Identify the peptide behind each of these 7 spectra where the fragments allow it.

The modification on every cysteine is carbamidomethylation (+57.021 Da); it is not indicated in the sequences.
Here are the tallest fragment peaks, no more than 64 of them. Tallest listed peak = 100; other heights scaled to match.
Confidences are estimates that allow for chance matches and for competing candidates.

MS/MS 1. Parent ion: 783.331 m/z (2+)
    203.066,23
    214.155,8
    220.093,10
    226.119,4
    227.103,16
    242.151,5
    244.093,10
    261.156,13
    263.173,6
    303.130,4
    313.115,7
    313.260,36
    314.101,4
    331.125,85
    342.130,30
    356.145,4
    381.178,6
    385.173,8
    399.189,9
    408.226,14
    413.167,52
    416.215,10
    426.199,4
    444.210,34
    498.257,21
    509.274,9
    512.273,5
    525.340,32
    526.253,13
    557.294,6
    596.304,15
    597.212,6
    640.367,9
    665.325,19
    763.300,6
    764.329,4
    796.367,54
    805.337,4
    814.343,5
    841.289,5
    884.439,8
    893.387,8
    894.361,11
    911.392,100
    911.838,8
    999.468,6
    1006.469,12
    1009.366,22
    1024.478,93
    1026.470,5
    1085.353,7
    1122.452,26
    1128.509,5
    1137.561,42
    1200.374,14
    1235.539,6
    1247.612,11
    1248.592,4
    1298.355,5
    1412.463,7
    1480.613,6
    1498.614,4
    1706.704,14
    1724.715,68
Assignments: 261.156 [y2 +NK], 408.226 [y3 +F], 509.274 [y4 +T], 596.304 [y5 +S], 763.300 [y6 +S[+79.9663]], 1009.366 [y8 +DM], 1122.452 [y9 +L], 1235.539 [y10 +L], 203.066 [b2 +SD], 331.125 [b3 +Q], 444.210 [b4 +L], 557.294 [b5 +L], 665.325 [y6-H3PO4], 796.367 [y7-H3PO4], 911.392 [y8-H3PO4], 1024.478 [y9-H3PO4], 1137.561 [y10-H3PO4], 313.115 [b3-H2O], 314.101 [b3-NH3], 426.199 [b4-H2O], 303.130 [a3], 416.215 [a4], 214.155 [int QL-CO], 242.151 [int QL], 244.093 [int DQ]
Peptide: SDQLLDMS[+79.9663]STFNK
How sure: secure
Competing matches: none
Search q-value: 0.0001 | Protein match: Vesicle-associated membrane protein 5 (VAMP5, O95183) | Taxon: Homo sapiens

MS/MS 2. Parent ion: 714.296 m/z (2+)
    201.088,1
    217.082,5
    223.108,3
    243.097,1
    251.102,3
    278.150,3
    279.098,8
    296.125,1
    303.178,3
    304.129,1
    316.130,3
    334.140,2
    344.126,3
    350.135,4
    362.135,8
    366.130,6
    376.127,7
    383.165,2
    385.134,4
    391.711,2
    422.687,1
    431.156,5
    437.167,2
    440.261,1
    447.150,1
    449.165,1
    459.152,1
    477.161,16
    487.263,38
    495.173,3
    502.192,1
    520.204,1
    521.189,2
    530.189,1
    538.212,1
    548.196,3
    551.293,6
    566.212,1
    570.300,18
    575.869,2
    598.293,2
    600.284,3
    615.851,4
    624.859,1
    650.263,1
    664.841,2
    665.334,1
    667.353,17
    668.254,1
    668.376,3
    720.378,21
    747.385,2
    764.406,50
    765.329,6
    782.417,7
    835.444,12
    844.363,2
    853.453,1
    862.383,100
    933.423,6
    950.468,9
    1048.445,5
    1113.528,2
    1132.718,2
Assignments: 303.178 [y3 +GAR], 487.263 [y5 +PS], 765.329 [y7 +PT[+79.9663]], 383.165 [y7++], 862.383 [y8 +P], 933.423 [y9 +A], 1048.445 [y10 +D], 217.082 [b2 +ES], 495.173 [b4 +YD], 566.212 [b5 +A], 570.300 [y6-H3PO4], 650.263 [y6-H2O], 667.353 [y7-H3PO4], 764.406 [y8-H3PO4], 422.687 [y8-H2O++], 835.444 [y9-H3PO4], 950.468 [y10-H3PO4], 1113.528 [y11-H3PO4], 362.135 [b3-H2O], 477.161 [b4-H2O], 548.196 [b5-H2O], 538.212 [a5], 223.108 [int SY-CO], 251.102 [int SY], 279.098 [int YD], 350.135 [int YDA], 366.130 [int SYD], 376.127 [int PPT[+79.9663]], 437.167 [int SYDA]
Peptide: ESYDAPPT[+79.9663]PSGAR
How sure: secure
Competing matches: none
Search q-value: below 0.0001 | Protein match: ATPase WRNIP1 (WRNIP1, Q96S55) | Taxon: Homo sapiens

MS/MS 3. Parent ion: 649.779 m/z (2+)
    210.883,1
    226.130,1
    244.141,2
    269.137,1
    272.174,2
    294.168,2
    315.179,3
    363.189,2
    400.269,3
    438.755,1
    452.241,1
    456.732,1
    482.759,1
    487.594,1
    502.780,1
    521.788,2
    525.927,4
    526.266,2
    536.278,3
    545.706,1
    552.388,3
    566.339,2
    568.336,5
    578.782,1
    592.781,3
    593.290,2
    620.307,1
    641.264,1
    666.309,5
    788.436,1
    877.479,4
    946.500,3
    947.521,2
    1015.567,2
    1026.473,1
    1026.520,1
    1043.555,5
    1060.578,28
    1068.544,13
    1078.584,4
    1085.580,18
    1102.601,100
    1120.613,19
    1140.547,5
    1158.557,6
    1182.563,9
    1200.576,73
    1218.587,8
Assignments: 666.309 [y5], 315.179 [b3 +SAR], 452.241 [b4 +H], 244.141 [y2-H3PO4], 568.336 [y5-H3PO4], 1026.473 [b9-H3PO4], 641.264 [p-NH3++]
Peptide: SARHT[+79.9663]PARS[+79.9663]R
How sure: probable
Competing matches: none
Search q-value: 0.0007 | Protein match: Transformer-2 protein homolog beta (TRA2B, P62995) | Taxon: Homo sapiens

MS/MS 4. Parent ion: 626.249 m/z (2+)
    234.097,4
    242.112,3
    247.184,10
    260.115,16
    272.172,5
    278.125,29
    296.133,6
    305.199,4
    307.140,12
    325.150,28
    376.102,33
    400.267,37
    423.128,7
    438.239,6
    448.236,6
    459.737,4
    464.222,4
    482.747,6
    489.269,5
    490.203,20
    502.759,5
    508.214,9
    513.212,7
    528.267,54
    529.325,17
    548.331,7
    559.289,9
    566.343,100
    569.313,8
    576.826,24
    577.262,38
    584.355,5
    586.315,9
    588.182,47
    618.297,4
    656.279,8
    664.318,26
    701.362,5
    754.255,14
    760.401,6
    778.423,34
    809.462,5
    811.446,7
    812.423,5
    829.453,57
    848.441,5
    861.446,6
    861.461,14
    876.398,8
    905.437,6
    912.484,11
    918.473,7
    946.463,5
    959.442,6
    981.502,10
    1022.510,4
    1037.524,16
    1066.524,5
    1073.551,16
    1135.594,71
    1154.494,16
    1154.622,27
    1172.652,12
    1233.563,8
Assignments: 400.267 [y3 +PRK], 664.318 [y5 +PS[+79.9663]], 876.398 [y7 +PD], 376.102 [b3 +HGT[+79.9663]], 588.182 [b5 +PD], 566.343 [y5-H3PO4], 778.423 [y7-H3PO4], 959.442 [y8-H3PO4], 278.125 [b3-H3PO4], 490.203 [b5-H3PO4], 754.255 [b7-H3PO4], 577.262 [p-H3PO4++]
Peptide: HGT[+79.9663]PDPS[+79.9663]PRK
How sure: probable
Competing matches: none
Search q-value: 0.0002 | Protein match: BUD13 homolog (BUD13, Q9BRD0) | Taxon: Homo sapiens

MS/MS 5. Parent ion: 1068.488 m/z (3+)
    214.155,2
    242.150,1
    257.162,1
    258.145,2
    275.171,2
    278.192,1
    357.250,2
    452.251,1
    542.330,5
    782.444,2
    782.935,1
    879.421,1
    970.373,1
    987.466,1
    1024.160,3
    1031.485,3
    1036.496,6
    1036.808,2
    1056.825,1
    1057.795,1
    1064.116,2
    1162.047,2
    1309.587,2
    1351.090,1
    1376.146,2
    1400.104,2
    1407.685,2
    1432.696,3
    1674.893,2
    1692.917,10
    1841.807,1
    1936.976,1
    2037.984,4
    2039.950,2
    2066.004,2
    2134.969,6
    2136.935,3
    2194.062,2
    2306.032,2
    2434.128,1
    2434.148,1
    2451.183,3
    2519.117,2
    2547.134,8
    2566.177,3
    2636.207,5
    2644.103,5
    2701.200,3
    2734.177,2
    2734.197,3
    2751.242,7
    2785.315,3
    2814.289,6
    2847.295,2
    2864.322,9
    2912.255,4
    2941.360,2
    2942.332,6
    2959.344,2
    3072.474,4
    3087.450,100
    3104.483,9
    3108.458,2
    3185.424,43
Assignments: 275.171 [y2 +QK], 542.330 [y5 +PGI], 782.444 [y15++], 1692.917 [y16 +E], 1936.976 [y18 +ED], 2066.004 [y19 +E], 2194.062 [y20 +Q], 1162.047 [y21++ +E], 2734.197 [y24 +S[+79.9663]DE], 242.150 [b2 +QL], 257.162 [y2-H2O], 258.145 [y2-NH3], 1674.893 [y16-H2O], 2434.148 [y22-H2O], 2636.207 [y24-H3PO4], 2751.242 [y25-H3PO4], 1376.146 [y25-H3PO4++], 2864.322 [y26-H3PO4], 452.251 [b4-H2O], 2644.103 [b23-H2O], 1400.104 [b25-NH3++], 2912.255 [b26-NH3], 2959.344 [b27-H3PO4], 214.155 [a2]
Peptide: QLLDS[+79.9663]DEEQEEDEGRNRAPELGAPGIQK
How sure: probable
Competing matches: none
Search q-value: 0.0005 | Protein match: Protein timeless homolog (TIMELESS, Q9UNS1) | Taxon: Homo sapiens

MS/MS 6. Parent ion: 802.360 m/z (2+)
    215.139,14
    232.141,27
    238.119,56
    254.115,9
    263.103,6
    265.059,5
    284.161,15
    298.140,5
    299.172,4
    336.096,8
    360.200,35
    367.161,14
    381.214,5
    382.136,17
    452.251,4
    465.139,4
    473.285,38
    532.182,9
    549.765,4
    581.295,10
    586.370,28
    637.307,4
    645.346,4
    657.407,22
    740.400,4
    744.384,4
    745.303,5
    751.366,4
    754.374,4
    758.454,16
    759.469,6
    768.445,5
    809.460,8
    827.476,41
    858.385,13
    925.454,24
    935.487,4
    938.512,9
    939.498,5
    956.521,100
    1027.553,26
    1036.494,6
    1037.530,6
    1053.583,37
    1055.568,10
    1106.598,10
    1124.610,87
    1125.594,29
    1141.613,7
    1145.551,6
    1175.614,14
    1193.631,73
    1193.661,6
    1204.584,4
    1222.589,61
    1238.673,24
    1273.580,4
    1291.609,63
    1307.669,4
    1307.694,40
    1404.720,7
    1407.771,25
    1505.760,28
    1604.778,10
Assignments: 232.141 [y2 +GR], 360.200 [y3 +Q], 473.285 [y4 +L], 586.370 [y5 +L], 657.407 [y6 +A], 758.454 [y7 +T], 925.454 [y8 +S[+79.9663]], 1222.589 [y11 +PAE], 215.139 [b2 +TI], 382.136 [b3 +S[+79.9663]], 827.476 [y8-H3PO4], 956.521 [y9-H3PO4], 1036.494 [y9-H2O], 1027.553 [y10-H3PO4], 1124.610 [y11-H3PO4], 1204.584 [y11-H2O], 1291.609 [y12-H3PO4], 284.161 [b3-H3PO4], 381.214 [b4-H3PO4], 452.251 [b5-H3PO4], 581.295 [b6-H3PO4], 265.059 [int S[+79.9663]P], 298.140 [int PAE], 299.172 [int LQG], 336.096 [int S[+79.9663]PA], 465.139 [int S[+79.9663]PAE]
Peptide: TIS[+79.9663]PAES[+79.9663]TALLQGR
How sure: secure
Competing matches: none
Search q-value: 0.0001 | Protein match: Centromere protein C (CENPC, Q03188) | Taxon: Homo sapiens

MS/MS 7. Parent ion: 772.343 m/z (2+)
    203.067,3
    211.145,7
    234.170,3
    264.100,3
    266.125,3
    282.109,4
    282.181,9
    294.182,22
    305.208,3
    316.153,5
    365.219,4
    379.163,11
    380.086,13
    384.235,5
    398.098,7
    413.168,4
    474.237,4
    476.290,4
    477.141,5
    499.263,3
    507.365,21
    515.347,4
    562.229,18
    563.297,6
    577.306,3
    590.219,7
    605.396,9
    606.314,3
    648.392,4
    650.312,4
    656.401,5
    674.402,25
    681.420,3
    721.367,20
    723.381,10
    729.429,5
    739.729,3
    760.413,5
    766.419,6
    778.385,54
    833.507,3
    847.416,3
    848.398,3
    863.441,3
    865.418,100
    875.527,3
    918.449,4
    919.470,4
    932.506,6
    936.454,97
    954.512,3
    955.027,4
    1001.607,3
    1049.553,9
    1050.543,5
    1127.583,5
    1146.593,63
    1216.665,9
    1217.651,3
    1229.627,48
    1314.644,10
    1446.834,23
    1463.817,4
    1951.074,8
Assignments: 721.367 [y6], 778.385 [y7 +G], 865.418 [y8 +S], 936.454 [y9 +A], 1146.593 [y11 +PL], 398.098 [b3 +EST[+79.9663]], 847.416 [y8-H2O], 848.398 [y8-NH3], 918.449 [y9-H2O], 1229.627 [y12-H3PO4], 380.086 [b3-H2O], 477.141 [b4-H2O], 590.219 [b5-H2O], 211.145 [int PL], 282.181 [int PLA]
Peptide: EST[+79.9663]PLASGPSSFQR
How sure: uncertain
Competing matches: ES[+79.9663]TPLASGPSSFQR, uncertain
Too few site-determining ions to place the modification firmly.
Protein match: Smoothelin (SMTN, P53814) | Taxon: Homo sapiens

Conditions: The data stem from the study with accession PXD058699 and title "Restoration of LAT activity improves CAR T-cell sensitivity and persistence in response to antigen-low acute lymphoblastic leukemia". Species sampled: Homo sapiens. The digesting enzyme was trypsin. Instrument for these spectra: Q Exactive HF-X. Fragment m/z values are singly charged equivalents where a charge could be assigned, and as recorded otherwise.